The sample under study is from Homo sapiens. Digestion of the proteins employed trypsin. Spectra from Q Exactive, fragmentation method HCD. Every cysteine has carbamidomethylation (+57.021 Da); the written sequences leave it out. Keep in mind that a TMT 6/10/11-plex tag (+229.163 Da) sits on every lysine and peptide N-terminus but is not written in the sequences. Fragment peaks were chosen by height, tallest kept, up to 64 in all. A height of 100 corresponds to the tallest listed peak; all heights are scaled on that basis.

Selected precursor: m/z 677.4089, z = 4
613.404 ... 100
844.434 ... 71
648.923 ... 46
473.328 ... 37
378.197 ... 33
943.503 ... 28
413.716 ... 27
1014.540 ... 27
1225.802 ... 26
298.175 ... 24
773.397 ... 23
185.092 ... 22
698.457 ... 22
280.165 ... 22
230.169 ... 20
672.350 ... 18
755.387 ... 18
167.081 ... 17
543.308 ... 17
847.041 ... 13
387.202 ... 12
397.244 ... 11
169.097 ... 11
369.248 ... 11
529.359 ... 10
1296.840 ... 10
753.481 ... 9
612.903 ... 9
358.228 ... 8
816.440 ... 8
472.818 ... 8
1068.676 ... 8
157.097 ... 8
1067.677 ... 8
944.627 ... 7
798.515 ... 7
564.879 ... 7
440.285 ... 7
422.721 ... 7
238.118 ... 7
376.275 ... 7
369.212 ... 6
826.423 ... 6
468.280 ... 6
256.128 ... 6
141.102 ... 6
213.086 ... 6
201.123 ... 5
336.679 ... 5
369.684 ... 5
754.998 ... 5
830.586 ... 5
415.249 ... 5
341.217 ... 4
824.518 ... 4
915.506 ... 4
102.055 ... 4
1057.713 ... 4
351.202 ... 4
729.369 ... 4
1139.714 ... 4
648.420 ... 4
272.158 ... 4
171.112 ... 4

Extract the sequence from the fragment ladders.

In neutral form, the 4+ precursor at m/z 677.4089 has a mass of 2705.606 Da.

Stepping through the y ions from the C-terminus, beginning from water plus a proton (19.018):
y1 376.275: +357.257 = K(+229.16)
y2 473.328: +97.053 = P
y3 830.586: +357.258 = K(+229.16)
y4 944.627: +114.041 = N
y5 1057.713: +113.086 = L/I
y7 1225.802: +168.089 = possibly A + P
y8 1296.840: +71.038 = A
What is left from the last y ion to MH+: 1409.77 = unidentified residues

Take a proton (1.007) as the start and read the b series from the N-terminus:
b1 358.228: +357.221 = Q with the terminal +229.16
b2 415.249: +57.021 = G
b3 543.308: +128.059 = Q
b4 672.350: +129.042 = E
b5 773.397: +101.047 = T
b6 844.434: +71.037 = A
b7 943.503: +99.069 = V
b8 1014.540: +71.037 = A

Across the two ladders, b 1014.540 to the complement of y 1296.840: 396.24 = unidentified residues

These singly charged ions give only part of the sequence: QGQETAVA[396.24 Da]A[168.089 Da]LNKPK. Leu and Ile weigh the same, so both are written L.

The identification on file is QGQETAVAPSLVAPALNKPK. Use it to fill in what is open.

Gap 396.24 -> PSLV (396.237)
Gap 168.089 -> PA (168.090)
Total: 2705.605 Da calculated, 2705.606 Da from the precursor.

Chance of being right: 99%
Ion assignments: 102.055 -> immonium E | 141.102 -> AP-CO internal | 157.097 -> PS-CO internal | 167.081 -> PS-H2O internal | 169.097 -> AP internal | 171.112 -> AV internal | 185.092 -> PS internal | 201.123 -> SL internal | 230.169 -> tag ion | 238.118 -> APS-H2O internal | 256.128 -> APS internal | 272.158 -> TAV internal | 280.165 -> PSL-H2O internal | 298.175 -> PSL internal | 358.228 -> b1 | 369.212 -> APSL internal | 376.275 -> y1 | 397.244 -> b2-H2O | 415.249 -> b2 | 468.280 -> PSLVA internal | 472.818 -> y4^2 | 473.328 -> y2 | 529.359 -> y5^2 | 543.308 -> b3 | 564.879 -> y6^2 | 613.404 -> y7^2 | 648.923 -> y8^2 | 672.350 -> b4 | 698.457 -> y9^2 | 753.481 -> PALNK internal | 754.998 -> y10^2 | 755.387 -> b5-H2O | 773.397 -> b5 | 798.515 -> y11^2 | 816.440 -> a6 | 826.423 -> b6-H2O | 830.586 -> y3 | 844.434 -> b6 | 847.041 -> y12^2 | 915.506 -> a7 | 943.503 -> b7 | 944.627 -> y4 | 1014.540 -> b8 | 1057.713 -> y5 | 1225.802 -> y7 | 1296.840 -> y8